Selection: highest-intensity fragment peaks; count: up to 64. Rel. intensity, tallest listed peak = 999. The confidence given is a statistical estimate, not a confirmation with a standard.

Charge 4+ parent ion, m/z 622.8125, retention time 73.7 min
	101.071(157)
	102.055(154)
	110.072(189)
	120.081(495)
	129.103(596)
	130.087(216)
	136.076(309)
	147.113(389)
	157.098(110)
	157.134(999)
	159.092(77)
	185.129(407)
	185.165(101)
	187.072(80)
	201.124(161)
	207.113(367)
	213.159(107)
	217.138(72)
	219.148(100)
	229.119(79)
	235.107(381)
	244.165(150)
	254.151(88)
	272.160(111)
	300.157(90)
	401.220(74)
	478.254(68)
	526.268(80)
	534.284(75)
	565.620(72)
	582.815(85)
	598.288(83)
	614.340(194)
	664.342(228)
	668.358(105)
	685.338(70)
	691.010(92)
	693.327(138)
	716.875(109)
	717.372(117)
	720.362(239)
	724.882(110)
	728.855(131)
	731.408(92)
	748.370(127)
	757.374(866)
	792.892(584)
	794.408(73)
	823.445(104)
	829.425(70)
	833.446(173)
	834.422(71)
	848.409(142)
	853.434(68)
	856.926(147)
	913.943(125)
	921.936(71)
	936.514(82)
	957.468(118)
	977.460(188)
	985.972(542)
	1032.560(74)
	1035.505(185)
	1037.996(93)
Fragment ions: 147.113 y1, 159.092 y4^3, 207.113 y6^3, 526.268 y9^2, 582.815 y10^2, 664.342 y11^2, 757.374 y13^2, 792.892 y14^2, 856.926 y15^2, 913.943 y16^2, 957.468 y17^2, 985.972 y18^2, 1035.505 y19^2, 185.129 b2, 272.160 b3, 129.103 y1-H2O, 130.087 y1-NH3, 748.370 y13-H2O^2, 848.409 y15-NH3^2, 977.460 y18-NH3^2, 254.151 b3-H2O, 401.220 b4-H2O, 157.134 a2, 244.165 a3, 157.098 VG internal, 187.072 GE internal, 201.124 IS internal, 235.107 SF internal, 101.071 Imm-Q, 102.055 Imm-E, 120.081 Imm-F, 136.076 Imm-Y
ID: AISFVGSNQAGEYIFERGSRN(deam)GK (confidence 0.85)
Modifications: deamidation on N21
Calculated monoisotopic mass: 2487.2143 Da
Mass error: +2.7 ppm
Bonds covered: 15 of 22
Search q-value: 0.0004
From protein: Methylmalonate-semialdehyde/malonate-semialdehyde dehydrogenase [acylating], mitochondrial (Aldh6a1, Q9EQ20)
Protein positions: 256-278
Protein's organism: Mus musculus
Observed mass: 2487.221 Da

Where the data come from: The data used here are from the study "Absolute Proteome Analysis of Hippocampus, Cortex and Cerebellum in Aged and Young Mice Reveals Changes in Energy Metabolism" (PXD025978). Species of origin: Mus musculus. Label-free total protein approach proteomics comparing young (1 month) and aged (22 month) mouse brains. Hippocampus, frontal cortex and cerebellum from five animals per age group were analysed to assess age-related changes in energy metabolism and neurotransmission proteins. Recorded for this sample: strain: C57BL/10J; extract: SDS lysate, MED FASP LysC and trypsin digest. The proteins underwent trypsin digestion. Fragmentation was carried out by HCD, with Q Exactive HF as the instrument.